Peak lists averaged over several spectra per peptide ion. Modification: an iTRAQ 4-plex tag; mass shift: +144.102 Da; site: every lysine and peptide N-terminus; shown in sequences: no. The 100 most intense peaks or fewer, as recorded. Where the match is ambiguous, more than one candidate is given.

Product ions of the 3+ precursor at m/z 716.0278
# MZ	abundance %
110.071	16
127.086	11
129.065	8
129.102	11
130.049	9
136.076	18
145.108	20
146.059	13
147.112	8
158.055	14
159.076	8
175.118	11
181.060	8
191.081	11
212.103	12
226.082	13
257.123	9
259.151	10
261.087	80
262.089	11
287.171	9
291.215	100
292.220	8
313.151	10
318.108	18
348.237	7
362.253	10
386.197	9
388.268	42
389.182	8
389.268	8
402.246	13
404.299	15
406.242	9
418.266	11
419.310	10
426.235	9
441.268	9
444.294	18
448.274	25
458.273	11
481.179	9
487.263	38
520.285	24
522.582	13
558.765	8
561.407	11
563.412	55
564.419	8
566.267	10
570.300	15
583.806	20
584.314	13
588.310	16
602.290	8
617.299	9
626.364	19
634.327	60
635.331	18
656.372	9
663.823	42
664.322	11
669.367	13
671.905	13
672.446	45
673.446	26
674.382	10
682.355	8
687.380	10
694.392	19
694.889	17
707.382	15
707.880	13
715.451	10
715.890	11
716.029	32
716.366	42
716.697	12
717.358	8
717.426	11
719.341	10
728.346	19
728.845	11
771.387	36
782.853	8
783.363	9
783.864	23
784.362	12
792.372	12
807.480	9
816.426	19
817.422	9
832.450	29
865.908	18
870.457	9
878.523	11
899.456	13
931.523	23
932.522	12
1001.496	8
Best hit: NIDTVETIDMVHNNDK, 99%
Modified residues: only the fixed ones; Formula: C84[13C]6H148N24[15N]2O32S; Residues whose order the peaks leave open: I2-D3, T7-I8
Fragment matches:
H immonium	110.071
whole tag	145.108
b1	259.151
y1	291.215
y1+i	292.220
y5²⁺	386.197
y2	406.242
int. HNND	481.179
b3	487.263
y3	520.285
y8²⁺	558.765
b4-H2O	570.300
b4	588.310
y4-NH3	617.299
y4	634.327
y4+i	635.331
b5-H2O	669.367
b5	687.380
p³⁺	716.029
p³⁺+i	716.366
p³⁺+2i	716.697
y5	771.387
b6	816.426
b6+i	817.422
y6	870.457
b7-H2O	899.456
y7	1001.496

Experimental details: Taxonomy: Plasmodium falciparum. The fragmentation method was HCD.